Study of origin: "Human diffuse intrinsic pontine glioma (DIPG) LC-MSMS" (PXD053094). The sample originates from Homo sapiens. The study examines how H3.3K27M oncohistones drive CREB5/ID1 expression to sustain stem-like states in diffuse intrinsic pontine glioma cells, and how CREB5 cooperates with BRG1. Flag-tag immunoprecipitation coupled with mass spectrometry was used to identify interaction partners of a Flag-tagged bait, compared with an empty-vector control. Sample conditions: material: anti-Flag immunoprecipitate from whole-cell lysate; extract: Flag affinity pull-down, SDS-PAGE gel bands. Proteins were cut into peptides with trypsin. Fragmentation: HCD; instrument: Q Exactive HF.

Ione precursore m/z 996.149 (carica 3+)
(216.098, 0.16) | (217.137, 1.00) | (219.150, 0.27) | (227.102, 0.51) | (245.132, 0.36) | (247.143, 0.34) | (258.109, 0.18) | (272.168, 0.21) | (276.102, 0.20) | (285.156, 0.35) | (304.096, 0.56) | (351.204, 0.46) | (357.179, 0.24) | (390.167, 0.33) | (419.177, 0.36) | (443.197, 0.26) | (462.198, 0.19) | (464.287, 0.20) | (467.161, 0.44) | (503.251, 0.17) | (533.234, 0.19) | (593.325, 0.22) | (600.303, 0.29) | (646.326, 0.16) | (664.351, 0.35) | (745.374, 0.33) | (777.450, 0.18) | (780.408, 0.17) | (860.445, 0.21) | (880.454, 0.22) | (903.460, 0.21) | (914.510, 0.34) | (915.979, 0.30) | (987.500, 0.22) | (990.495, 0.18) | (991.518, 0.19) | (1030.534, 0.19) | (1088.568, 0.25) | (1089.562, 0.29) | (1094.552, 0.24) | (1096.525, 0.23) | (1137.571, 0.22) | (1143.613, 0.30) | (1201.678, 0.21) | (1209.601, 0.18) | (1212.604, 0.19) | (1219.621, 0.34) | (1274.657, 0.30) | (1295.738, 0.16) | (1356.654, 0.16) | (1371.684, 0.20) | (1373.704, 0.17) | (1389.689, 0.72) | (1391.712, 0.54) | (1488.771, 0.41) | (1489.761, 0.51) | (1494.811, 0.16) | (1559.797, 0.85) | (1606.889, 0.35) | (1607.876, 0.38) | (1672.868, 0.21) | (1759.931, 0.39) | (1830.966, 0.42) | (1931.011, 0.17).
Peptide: M[Oxidation]IC[Carbamidomethyl]EYSQEVASIAVDMTQHLAEIFGK
Probability correct: 0.90
Mods: oxidation on M1 and carbamidomethylation on C3 | Chemical formula: C129H204N32O43S3 | Calculated mass: 2985.3922 Da | Explained intensity: 33% | Cleavages seen: 14 of 25 | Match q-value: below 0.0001 | Organism: Homo sapiens | Precursor neutral mass: 2985.425 Da | Order not fixed by the main ion series: M1-Y5, S6-V9, T17-Q18, L20-A21, F24-K26
Peak identities: 351.204 (y3), 357.179 (QEV internal), 464.287 (y4), 593.325 (y5), 777.450 (y7), 780.408 (y14 2+), 880.454 (y16 2+), 914.510 (y8), 915.979 (y17 2+), 1137.571 (y21 2+), 1143.613 (y10), 1274.657 (y11), 1371.684 (y12-H2O), 1389.689 (y12), 1488.771 (y13), 1559.797 (y14), 1672.868 (y15), 1759.931 (y16), 1830.966 (y17)